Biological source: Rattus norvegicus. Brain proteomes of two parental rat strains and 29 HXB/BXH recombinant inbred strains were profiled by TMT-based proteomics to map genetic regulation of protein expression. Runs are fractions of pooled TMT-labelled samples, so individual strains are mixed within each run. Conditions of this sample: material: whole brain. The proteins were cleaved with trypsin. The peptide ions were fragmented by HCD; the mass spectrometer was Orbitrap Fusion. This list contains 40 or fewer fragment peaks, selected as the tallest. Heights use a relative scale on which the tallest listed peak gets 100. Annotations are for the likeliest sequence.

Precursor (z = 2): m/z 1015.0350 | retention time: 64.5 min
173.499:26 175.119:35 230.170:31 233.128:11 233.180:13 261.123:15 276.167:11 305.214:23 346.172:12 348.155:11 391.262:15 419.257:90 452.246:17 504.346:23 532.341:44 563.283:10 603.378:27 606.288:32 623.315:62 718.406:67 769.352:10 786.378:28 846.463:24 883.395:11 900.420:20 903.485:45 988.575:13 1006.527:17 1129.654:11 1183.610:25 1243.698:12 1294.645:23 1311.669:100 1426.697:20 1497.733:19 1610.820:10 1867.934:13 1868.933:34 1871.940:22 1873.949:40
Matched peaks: 175.12 y1 | 276.17 y2 | 623.32 y5 | 786.38 y6 | 900.42 y7 | 1183.61 y10 | 1311.67 y11 | 1426.70 y12 | 1497.73 y13 | 1610.82 y14 | 419.26 b1 | 532.34 b2 | 603.38 b3 | 718.41 b4 | 846.46 b5 | 903.49 b6 | 1129.65 b8 | 1243.70 b9 | 346.17 y3-NH3 | 606.29 y5-NH3 | 769.35 y6-NH3 | 883.40 y7-NH3 | 1294.65 y11-NH3 | 391.26 a1 | 504.35 a2 | 1006.53 precursor-NH3²⁺ | 233.13 internal-YP-CO | 261.12 internal-YP | 348.16 internal-PYS | 305.21 cleaved tag
Interpretation: [+304.2071]-NLADQGIINYPYSTR, secure, 99%
Modifications: a TMTpro tag on the N-terminus | Elemental formula: C84[13C]7H142N22[15N]2O28 | Explained intensity: 80% | Bonds covered: 11 of 14